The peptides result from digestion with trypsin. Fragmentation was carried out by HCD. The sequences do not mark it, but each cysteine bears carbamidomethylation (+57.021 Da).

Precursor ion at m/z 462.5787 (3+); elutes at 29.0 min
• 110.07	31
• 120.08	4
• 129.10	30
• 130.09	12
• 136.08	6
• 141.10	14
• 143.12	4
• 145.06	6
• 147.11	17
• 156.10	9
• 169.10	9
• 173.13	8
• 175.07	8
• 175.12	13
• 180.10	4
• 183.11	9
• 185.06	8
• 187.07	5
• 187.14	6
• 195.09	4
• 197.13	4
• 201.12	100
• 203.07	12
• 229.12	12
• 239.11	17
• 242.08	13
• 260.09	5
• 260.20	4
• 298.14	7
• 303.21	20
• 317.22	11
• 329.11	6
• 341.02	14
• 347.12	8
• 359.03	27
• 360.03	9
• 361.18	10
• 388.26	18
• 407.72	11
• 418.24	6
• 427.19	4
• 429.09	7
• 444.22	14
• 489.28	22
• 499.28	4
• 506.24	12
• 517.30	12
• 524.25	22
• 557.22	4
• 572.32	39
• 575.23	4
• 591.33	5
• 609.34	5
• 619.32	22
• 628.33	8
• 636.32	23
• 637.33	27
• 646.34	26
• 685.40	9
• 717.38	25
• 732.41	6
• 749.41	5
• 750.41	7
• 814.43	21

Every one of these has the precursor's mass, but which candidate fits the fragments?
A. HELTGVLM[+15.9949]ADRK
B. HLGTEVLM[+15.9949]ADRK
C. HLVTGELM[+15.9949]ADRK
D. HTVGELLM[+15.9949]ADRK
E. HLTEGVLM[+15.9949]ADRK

Option D. Matched ions (b and y): 8 for A, 8 for B, 8 for C, 10 for D and 8 for E.

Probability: 99%
Fragment assignments: 110.07 immonium H | 129.10 y1-H2O | 130.09 y1-NH3 | 147.11 y1 | 239.11 b2 | 303.21 y2 | 418.24 y3 | 489.28 y4 | 506.24 b5-H2O | 524.25 b5 | 572.32 y5-CH4SO | 609.34 a6 | 619.32 b6-H2O | 636.32 y5 | 637.33 b6 | 685.40 y6-CH4SO | 732.41 b7-H2O | 749.41 y6 | 750.41 b7
Probably co-isolated: DIDSGSPAEEAGLK/3 at m/z 463.56, with 229.12 b2 | 260.20 y2 | 317.22 y3 | 388.26 y4 | 517.30 y5 | 575.23 b6 | 646.34 y6 | 717.38 y7 | 814.43 y8